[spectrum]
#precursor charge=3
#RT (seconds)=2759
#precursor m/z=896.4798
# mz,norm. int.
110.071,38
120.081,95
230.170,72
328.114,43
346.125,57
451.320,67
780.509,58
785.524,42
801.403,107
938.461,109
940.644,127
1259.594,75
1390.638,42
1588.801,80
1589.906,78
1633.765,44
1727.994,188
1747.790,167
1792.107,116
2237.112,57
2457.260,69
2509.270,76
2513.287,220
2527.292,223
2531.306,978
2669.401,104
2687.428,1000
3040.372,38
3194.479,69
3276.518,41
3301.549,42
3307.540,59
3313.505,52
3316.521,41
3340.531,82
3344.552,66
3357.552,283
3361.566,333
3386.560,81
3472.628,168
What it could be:
  RGQTC(+57.02)VVHYTGMLEDGK(+304.21)K(+304.21) - 0.90
PTMs: carbamidomethylation on C5, a TMTpro tag on K17 and a TMTpro tag on K18
Formula: C103[13C]14H193N29[15N]4O34S2
Calculated mass: 2686.4180 Da
Error: -0.2 ppm
Intensity explained: 50%
Cleavages seen: 7 of 17
Protein match: Peptidyl-prolyl cis-trans isomerase FKBP1A (Fkbp1a, Q62658)
Protein positions: 19-36
Organism: Rattus norvegicus
Neutral mass: 2686.418 Da
Residues the ladder does not order: G2-V7, Y9-G11, L13-D15, G16-K17
Peak annotations: 451.320 -> y1, 940.644 -> y3, 2531.306 -> y17, 801.403 -> b7, 938.461 -> b8, 1259.594 -> b11, 1390.638 -> b12, 1747.790 -> b15, 2237.112 -> b17, 2457.260 -> y16-NH3, 2687.428 -> p, 110.071 -> immonium H

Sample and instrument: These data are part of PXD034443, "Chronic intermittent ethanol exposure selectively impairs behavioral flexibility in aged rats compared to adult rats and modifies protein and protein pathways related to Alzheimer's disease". This sample is of Rattus norvegicus origin. Recorded for this sample: material: hippocampus; time: young adult (8 weeks old at start); tmt mix: ethanol gavage and water gavage rats; fraction: 2. Peptides were produced with trypsin as the protease. For these measurements the instrument was Q Exactive HF.